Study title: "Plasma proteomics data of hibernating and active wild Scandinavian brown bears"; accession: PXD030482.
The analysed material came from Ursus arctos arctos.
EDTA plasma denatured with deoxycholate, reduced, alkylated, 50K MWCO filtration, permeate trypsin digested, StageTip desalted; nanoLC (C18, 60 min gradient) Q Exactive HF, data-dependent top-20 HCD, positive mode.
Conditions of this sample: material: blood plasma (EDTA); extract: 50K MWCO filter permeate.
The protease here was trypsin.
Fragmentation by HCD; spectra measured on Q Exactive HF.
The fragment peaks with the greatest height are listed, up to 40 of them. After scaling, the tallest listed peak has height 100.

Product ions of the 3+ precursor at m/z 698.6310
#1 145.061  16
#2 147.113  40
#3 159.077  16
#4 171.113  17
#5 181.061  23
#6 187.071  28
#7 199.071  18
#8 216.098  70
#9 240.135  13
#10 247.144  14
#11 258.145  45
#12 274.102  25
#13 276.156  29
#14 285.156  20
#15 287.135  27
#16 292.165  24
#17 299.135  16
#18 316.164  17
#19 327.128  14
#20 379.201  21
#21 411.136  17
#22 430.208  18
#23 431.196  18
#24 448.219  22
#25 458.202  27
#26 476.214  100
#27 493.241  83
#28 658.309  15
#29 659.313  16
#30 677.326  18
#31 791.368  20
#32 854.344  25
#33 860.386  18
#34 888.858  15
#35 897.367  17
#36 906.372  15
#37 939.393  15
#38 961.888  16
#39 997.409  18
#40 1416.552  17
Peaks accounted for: 147.113 [y1], 276.156 [y2], 292.165 [b2], 379.201 [b3], 493.241 [b4], 677.326 [b6], 791.368 [b7], 258.145 [y2-H2O], 476.214 [b4-NH3], 287.135 [b5-NH3²⁺], 659.313 [b6-H2O], 145.061 [internal-SG], 159.077 [internal-GE-CO], 171.113 [internal-AV], 187.071 [internal-GE], 216.098 [internal-SQ], 274.102 [internal-SGE], 299.135 [internal-SNP], 411.136 [internal-CYSG]
Peptide candidates:
1. KYSNPSNCYSGESQAVCEK (prob. 0.75)
2. something unlisted (prob. 0.25)
Precursor neutral mass: 2092.871 Da